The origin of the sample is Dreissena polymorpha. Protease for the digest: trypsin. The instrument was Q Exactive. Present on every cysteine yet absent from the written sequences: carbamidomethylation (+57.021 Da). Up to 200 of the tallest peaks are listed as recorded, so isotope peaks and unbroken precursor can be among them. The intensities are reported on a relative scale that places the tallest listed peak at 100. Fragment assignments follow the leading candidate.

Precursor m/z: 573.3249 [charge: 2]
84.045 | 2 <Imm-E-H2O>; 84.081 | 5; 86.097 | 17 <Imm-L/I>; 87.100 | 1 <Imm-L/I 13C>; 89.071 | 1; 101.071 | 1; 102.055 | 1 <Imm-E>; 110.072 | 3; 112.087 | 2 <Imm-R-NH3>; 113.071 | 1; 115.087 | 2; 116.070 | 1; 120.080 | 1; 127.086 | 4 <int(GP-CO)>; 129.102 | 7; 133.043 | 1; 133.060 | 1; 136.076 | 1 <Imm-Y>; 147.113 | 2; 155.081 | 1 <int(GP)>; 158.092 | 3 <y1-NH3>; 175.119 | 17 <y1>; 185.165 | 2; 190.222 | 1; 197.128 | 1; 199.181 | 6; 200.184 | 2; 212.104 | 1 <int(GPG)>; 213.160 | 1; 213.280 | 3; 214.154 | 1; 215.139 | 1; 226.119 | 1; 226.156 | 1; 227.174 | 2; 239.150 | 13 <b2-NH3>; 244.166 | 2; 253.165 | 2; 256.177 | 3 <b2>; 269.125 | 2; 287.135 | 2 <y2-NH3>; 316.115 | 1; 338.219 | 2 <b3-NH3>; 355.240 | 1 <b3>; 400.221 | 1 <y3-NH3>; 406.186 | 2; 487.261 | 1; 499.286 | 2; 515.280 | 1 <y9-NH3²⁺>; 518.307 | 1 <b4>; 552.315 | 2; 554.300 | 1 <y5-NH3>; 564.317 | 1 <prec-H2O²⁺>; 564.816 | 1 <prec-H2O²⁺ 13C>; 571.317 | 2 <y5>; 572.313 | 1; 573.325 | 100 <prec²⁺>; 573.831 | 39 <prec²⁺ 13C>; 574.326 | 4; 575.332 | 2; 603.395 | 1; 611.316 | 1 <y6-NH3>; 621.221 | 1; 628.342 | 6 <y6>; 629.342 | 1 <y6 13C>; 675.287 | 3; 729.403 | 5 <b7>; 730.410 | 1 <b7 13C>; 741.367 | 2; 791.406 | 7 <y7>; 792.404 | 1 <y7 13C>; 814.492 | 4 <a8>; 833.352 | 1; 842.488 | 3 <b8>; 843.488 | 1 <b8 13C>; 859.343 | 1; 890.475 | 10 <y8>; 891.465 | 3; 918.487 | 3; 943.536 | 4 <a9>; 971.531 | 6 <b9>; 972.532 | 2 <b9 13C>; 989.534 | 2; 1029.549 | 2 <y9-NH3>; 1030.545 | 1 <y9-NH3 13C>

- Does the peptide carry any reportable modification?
  No, nothing to report.

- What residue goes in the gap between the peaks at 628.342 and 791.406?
  Difference 163.064, in line with tyrosine (Y) (residue mass 163.063).

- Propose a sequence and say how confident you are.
  VRVYGPGLER (prob. 99%)